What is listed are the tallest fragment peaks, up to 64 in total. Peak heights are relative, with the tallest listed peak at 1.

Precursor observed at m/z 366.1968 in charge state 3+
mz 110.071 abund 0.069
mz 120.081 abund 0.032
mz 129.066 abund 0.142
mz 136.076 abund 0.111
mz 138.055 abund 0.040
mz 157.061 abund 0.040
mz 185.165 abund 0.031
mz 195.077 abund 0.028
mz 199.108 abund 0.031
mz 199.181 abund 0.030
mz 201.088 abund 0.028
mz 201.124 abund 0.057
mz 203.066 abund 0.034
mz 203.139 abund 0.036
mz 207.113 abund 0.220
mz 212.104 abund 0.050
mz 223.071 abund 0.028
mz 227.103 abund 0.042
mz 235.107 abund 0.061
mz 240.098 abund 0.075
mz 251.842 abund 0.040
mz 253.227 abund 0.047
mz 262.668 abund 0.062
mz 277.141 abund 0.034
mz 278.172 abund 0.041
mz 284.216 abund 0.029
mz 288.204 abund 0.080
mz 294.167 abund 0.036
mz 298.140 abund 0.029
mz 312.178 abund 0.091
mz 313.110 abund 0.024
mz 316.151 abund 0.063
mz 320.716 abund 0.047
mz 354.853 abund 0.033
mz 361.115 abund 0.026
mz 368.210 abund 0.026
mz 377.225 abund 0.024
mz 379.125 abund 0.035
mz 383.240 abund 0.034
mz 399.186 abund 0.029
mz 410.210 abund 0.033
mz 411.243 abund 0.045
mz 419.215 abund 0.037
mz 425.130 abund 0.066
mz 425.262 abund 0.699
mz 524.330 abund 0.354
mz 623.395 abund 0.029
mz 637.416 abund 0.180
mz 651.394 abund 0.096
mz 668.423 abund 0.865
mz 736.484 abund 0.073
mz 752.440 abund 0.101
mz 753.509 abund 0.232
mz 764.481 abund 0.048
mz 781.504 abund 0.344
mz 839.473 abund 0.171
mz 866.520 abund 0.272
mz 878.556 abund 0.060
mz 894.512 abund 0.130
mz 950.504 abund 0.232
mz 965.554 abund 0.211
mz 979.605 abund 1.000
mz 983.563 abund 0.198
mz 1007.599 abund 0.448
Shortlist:
1. EQSDLVHRI (secure)
Error: +1.2 ppm
Intensity explained: 27%
Backbone bonds with an ion: 6 of 8
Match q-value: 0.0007
Source protein: 26S proteasome non-ATPase regulatory subunit 12 (PSMD12, O00232)
Position in protein: 282-290
Protein's organism: Homo sapiens
Observed mass: 1095.569 Da
What each peak is:
m/z 110.071: imm H
m/z 240.098: b2-H2O
m/z 262.668: y4++
m/z 288.204: y2
m/z 298.140: internal SDL-H2O
m/z 316.151: internal SDL
m/z 368.210: y6-NH3++
m/z 425.262: y3
m/z 524.330: y4
m/z 637.416: y5
m/z 752.440: y6
m/z 839.473: y7
m/z 950.504: y8-NH3

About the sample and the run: Sample from Homo sapiens. Sample conditions: material: primary tumor tissue (colon); clinical group: colorectal adenocarcinoma; extract: HLA class I peptides (W6/32 immunoprecipitation). Peptides analyzed as is, no protease digest. Mass spectrometer used: Orbitrap Ascend.